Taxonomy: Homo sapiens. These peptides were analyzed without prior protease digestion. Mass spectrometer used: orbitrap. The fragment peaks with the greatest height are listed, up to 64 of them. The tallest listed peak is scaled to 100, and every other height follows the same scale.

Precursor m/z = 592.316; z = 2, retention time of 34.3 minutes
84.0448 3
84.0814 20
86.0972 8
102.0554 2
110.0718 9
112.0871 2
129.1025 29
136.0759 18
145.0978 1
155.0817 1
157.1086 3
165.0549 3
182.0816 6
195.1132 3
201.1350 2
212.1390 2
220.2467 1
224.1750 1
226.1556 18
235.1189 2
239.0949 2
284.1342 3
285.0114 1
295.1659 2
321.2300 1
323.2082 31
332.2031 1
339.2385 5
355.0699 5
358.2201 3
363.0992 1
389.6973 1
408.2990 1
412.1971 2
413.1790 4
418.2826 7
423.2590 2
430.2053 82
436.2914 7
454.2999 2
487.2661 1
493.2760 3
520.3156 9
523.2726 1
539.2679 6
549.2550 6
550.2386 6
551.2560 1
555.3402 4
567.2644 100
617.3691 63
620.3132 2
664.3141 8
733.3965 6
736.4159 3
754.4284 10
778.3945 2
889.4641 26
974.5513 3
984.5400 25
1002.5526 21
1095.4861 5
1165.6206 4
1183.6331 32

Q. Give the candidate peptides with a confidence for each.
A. RSADHPPKLY - secure

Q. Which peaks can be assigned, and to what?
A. b5 567.2644, b4 430.2053, y5 617.3691, internal PPK 323.2082, b8 889.4641, b9-H2O 984.5400, b9 1002.5526, imm. K-NH3 84.0814, imm. Y 136.0759, internal PK 226.1556, y6 754.4284, imm. H 110.0718, y4 520.3156, imm. L/I 86.0972, b6 664.3141, internal PPKL 436.2914, b5-H2O 549.2550, b5-NH3 550.2386, a5 539.2679, y1 182.0816, internal PKL 339.2385, b4-NH3 413.1790, a9 974.5513, b5++ 284.1342, internal PP 195.1132, imm. R-NH3 112.0871, y3 423.2590, y2 295.1659, internal HP 235.1189, b4-H2O 412.1971

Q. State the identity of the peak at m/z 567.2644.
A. At m/z 567.2644: b5, corresponding to the first 5 residues (RSADH), charge 1+.

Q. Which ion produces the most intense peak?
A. m/z 567.2644 is assigned as b5, that is, the first 5 residues (RSADH), charge 1+.

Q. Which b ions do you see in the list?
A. b4, b5, b6, b8 and b9.